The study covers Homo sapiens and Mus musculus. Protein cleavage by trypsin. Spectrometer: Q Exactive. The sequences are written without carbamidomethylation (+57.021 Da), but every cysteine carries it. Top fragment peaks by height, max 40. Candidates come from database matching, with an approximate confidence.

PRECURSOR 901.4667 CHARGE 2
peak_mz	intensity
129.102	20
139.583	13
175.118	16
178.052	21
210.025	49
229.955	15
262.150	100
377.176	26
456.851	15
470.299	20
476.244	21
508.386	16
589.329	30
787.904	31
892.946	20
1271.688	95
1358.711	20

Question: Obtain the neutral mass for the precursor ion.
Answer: M = (m/z − 1.00728) × 2 = 1800.919 Da.

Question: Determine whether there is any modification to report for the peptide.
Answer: No, there is none to report.

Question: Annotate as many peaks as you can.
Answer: {"y1+": 175.118, "y2+": 262.150, "y3+": 377.176, "y4+": 476.244, "y5+": 589.329, "y11+": 1271.688, "y12+": 1358.711, "y14++": 787.904, "p-NH3++": 892.946}

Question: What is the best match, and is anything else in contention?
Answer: {"AGVDTSPDTQKILVDSR": 0.99}